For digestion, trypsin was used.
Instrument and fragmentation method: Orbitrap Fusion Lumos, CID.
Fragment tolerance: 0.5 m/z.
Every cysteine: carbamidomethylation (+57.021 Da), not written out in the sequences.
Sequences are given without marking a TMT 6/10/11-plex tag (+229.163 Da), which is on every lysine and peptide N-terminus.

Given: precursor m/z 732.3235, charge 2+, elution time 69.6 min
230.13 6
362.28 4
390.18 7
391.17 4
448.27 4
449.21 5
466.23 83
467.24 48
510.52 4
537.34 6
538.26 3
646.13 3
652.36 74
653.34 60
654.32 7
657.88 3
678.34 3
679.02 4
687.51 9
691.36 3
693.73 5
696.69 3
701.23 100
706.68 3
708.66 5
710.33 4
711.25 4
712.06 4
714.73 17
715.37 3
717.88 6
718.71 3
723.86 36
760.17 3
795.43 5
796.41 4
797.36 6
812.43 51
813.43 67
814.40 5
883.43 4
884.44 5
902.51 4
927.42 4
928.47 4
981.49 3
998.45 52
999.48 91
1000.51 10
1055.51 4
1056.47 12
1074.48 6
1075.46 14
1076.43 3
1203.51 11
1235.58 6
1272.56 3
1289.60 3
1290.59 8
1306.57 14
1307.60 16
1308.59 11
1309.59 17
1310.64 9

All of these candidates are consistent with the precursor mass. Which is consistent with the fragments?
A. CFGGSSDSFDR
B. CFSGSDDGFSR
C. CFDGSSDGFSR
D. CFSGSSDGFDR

Answer: C (CFDGSSDGFSR). b and y ions matched: 6 for A, 10 for B, 12 for C and 6 for D.

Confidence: 0.99
Peak annotations: 466.23 (y4), 652.36 (b3), 998.45 (b7), 812.43 (y8), 1056.47 (y10-H2O), 390.18 (b1), 537.34 (b2), 1074.48 (y10), 449.21 (y4-NH3), 795.43 (y8-NH3), 448.27 (y4-H2O), 927.42 (y9), 796.41 (b5), 1055.51 (b8), 362.28 (a1), 883.43 (b6), 691.36 (b4-H2O), 1289.60 (b10)